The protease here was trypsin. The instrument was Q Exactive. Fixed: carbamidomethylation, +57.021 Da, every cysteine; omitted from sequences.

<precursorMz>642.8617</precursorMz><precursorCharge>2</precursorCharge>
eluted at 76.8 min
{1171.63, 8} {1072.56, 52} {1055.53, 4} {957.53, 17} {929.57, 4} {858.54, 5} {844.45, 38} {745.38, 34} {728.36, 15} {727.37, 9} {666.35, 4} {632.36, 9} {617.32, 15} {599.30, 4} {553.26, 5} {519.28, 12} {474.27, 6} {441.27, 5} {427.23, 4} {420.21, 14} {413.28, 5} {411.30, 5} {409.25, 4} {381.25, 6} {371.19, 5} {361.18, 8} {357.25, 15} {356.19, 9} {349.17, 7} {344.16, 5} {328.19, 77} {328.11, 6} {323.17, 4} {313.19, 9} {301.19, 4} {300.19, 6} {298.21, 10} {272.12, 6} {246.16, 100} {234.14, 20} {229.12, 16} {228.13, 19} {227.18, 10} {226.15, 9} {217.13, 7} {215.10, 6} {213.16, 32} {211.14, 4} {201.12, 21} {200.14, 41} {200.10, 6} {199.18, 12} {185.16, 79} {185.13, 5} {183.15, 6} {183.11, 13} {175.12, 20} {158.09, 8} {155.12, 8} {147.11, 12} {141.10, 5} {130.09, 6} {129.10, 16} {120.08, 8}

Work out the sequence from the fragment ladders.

Precursor at m/z 642.8617 and 2+, hence neutral mass 1283.709 Da.

Stepping through the y ions from the C-terminus, beginning from water plus a proton (19.018):
y1 175.12: +156.10 = R
y2 246.16: +71.04 = A
y3 361.18: +115.02 = D
y4 474.27: +113.09 = L/I
y5 617.32: +143.05 = E(+14.02)
y6 745.38: +128.06 = Q
y7 844.45: +99.07 = V
y8 957.53: +113.08 = L/I
y9 1072.56: +115.03 = D
y10 1171.63: +99.07 = V
MH+ - last y ion: 113.09 = L/I

b ladder, read from the N-terminal end, beginning with a proton (1.007):
b2 213.16: +212.15 = a mass that would fit L/I + V
b3 328.19: +115.03 = D
b4 441.27: +113.08 = L/I

So the match is IVDLVQE(me)LDAR, and its mass works out to 1283.709 Da. Caveat: nothing in these steps tells L from I.

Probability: 90%
Ion assignments:
m/z 175.12: y1
m/z 246.16: y2
m/z 361.18: y3
m/z 474.27: y4
m/z 617.32: y5
m/z 745.38: y6
m/z 844.45: y7
m/z 957.53: y8
m/z 1072.56: y9
m/z 1171.63: y10
m/z 213.16: b2
m/z 328.19: b3
m/z 441.27: b4
m/z 158.09: y1-NH3
m/z 344.16: y3-NH3
m/z 727.37: y6-H2O
m/z 728.36: y6-NH3
m/z 1055.53: y9-NH3
m/z 185.16: a2
m/z 300.19: a3
m/z 413.28: a4
m/z 200.14: internal VQ-CO
m/z 201.12: internal DL-CO
m/z 215.10: internal VD
m/z 228.13: internal VQ
m/z 229.12: internal DL
m/z 272.12: internal QE(me)
m/z 371.19: internal VQE(me)